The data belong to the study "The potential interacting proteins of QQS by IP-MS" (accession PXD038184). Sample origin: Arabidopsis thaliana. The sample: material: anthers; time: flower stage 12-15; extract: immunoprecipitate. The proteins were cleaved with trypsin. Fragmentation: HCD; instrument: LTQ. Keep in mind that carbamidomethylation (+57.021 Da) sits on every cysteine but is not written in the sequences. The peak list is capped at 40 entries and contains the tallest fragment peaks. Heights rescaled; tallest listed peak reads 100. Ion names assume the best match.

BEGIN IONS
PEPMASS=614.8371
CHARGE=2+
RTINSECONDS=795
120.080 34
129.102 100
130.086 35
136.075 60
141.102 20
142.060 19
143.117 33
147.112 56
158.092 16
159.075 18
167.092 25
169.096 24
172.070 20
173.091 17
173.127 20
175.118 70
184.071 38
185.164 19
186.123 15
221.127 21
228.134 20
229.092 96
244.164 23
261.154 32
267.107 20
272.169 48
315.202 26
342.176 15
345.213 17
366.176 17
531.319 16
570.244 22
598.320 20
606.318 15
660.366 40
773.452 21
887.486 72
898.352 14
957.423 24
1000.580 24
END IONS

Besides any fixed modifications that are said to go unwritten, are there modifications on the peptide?
The answer is no.

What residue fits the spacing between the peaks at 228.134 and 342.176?
The interval measures 114.042 and matches asparagine (N), residue mass 114.043.

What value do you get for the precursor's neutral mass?
Take the m/z, subtract 1.00728, multiply what remains by 2, and you get 1227.660 Da.

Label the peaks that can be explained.
175.118 = y1 +R; 660.366 = y5; 773.452 = y6 +I; 887.486 = y7 +N; 228.134 = b2 +VQ; 342.176 = b3 +N; 158.092 = y1-17; 606.318 = precursor-17^2

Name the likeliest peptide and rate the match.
{"VQNNIKDELR": "very high, 99%"}

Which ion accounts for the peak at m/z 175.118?
Ion y1 is the peak at m/z 175.118: the last residue (R), charge 1+.

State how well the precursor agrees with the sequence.
+2.0 ppm, based on a calculated m/z of 614.8359.

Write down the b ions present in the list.
b2 and b3.